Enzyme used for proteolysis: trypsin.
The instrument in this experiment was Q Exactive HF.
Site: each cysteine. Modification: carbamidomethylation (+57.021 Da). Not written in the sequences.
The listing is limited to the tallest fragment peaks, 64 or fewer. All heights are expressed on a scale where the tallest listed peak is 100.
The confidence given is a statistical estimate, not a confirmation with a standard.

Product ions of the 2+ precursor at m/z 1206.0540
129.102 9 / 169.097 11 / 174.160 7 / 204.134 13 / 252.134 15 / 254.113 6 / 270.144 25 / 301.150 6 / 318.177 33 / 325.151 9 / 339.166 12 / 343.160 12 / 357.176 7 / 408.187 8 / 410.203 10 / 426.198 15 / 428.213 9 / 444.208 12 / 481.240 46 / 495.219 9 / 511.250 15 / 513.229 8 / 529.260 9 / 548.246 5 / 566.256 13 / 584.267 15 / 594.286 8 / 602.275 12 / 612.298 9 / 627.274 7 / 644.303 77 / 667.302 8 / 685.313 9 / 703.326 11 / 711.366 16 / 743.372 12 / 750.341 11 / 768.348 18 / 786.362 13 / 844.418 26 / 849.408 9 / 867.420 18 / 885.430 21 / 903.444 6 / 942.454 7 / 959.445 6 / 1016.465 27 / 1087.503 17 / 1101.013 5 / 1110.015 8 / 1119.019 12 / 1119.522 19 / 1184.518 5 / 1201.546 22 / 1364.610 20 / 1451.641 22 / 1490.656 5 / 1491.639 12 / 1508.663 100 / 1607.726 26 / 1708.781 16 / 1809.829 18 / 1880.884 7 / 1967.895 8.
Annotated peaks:
204.134 y2+ +GK
318.177 y3+ +N
481.240 y4+ +Y
644.303 y5+ +Y
743.372 y6+ +V
844.418 y7+ +T
959.445 y8+ +D
1016.465 y9+ +G
1087.503 y10+ +A
1201.546 y11+ +N
1364.610 y12+ +Y
1451.641 y13+ +S
1508.663 y14+ +G
1607.726 y15+ +V
1708.781 y16+ +T
1809.829 y17+ +T
1967.895 y19+ +SA
1119.019 y22++ +PAT
343.160 b4+
444.208 b5+ +T
602.275 b7+ +SA
703.326 b8+ +T
903.444 b10+ +TV
129.102 y1-H2O+
301.150 y3-NH3+
627.274 y5-NH3+
1184.518 y11-NH3+
1490.656 y14-H2O+
1491.639 y14-NH3+
1110.015 y22-H2O++
254.113 b3-H2O+
325.151 b4-H2O+
426.198 b5-H2O+
513.229 b6-H2O+
584.267 b7-H2O+
685.313 b8-H2O+
786.362 b9-H2O+
885.430 b10-H2O+
942.454 b11-H2O+
169.097 PA internal
252.134 PAT-H2O internal
270.144 PAT internal
357.176 SPAT internal
428.213 PATSA internal
529.260 PATSAT internal
1119.522 y22++ M+1
Possible identities:
1. SSPATSATTVGSYNAGDTVYYNGK - secure
PTMs: none
Formula: C103H155N27O40
Theoretical neutral mass: 2410.0925 Da
Error: +0.4 ppm
Matched intensity: 81%
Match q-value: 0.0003
Residues the ladder does not order: P3-A4, S6-A7, G23-K24